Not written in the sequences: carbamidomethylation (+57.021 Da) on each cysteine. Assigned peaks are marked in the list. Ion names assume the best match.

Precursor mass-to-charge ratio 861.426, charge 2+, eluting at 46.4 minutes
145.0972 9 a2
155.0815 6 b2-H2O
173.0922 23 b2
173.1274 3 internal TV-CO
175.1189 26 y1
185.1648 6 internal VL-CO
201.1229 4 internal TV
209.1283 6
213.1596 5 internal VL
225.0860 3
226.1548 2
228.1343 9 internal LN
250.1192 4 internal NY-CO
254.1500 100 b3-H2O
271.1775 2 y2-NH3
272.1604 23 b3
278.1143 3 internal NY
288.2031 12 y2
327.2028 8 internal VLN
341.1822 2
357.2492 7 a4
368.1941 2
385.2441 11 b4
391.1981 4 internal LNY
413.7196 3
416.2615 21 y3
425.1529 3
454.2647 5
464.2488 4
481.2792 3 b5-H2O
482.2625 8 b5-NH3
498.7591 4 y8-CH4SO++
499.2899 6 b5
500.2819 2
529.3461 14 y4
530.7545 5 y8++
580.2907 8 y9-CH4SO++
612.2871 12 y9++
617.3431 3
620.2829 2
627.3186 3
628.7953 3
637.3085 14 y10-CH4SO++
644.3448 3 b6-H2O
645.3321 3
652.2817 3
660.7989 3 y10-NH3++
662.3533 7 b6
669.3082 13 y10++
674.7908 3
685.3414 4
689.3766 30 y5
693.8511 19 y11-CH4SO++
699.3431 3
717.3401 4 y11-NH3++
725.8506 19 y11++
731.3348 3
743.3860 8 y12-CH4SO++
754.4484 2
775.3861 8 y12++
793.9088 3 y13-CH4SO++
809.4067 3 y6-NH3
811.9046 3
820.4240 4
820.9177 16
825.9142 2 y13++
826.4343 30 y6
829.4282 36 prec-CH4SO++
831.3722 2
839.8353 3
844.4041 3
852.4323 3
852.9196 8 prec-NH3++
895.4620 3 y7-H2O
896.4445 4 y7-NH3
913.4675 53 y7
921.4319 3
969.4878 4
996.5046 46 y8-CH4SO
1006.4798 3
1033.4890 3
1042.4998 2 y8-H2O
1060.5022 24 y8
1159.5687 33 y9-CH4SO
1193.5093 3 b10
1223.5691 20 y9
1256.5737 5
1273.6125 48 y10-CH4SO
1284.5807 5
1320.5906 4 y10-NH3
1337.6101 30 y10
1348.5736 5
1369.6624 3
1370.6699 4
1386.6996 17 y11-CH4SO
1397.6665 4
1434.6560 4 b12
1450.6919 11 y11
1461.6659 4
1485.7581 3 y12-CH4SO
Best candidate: ATVLNYM[Oxidation]SHCIQIR
Confidence: 99%
Alternative assignments: none close
Mods: oxidation on M7; Formula: C73H120N22O22S2; Monoisotopic mass: 1720.8389 Da; Explained intensity: 86%; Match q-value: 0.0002; Precursor neutral mass: 1720.837 Da

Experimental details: Derived from Mus musculus. Recorded for this sample: genotype: wild type; material: platelet releasate; treatment: thrombin 0.5 U/ml; time: 5 min; sex: male. The enzyme used for digestion was trypsin. Instrument and fragmentation method: Q Exactive HF, HCD.